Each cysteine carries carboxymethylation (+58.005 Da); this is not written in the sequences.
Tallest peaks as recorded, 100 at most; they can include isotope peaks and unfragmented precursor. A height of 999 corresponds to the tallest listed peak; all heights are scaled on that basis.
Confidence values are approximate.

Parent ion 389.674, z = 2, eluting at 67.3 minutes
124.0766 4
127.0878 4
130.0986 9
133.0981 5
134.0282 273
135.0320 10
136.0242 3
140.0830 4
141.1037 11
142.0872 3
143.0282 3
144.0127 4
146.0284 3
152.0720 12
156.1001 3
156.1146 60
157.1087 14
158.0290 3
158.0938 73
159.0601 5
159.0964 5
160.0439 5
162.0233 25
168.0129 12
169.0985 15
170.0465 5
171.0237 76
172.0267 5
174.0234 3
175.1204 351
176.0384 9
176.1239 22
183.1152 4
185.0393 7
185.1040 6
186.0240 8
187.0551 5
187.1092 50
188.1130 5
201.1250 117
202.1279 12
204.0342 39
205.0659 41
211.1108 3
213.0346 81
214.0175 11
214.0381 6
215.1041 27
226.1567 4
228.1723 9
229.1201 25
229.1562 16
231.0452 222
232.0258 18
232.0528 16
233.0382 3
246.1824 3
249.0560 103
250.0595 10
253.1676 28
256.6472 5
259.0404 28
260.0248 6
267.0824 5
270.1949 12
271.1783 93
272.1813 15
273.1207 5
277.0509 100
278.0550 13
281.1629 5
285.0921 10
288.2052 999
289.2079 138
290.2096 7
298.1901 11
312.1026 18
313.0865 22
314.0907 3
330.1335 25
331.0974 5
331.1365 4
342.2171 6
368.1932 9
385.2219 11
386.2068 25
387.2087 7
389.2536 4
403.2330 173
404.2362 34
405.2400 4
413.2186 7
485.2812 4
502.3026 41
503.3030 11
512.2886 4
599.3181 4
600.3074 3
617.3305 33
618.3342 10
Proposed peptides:
1. DCAQGVK (prob. 60%)
Measured neutral mass: 777.333 Da
Peak identities:
228.17: y(2)-H2O
229.16: y(2)-NH3
246.18: y(2)
249.06: a(2)
250.06: a(2) isotope
259.04: b(2)-H2O
277.05: b(2)
278.06: b(2) isotope
485.28: y(5)-NH3
502.30: y(5)
503.30: y(5) isotope

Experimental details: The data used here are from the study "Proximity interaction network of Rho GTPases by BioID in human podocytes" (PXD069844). Sample species: Homo sapiens. Sample conditions: material: immortalized podocytes, streptavidin pulldown; treatment: BioID bait Cdc42; genotype: nucleotide-free mutant. The digestion used trypsin. Instrument: Orbitrap Fusion.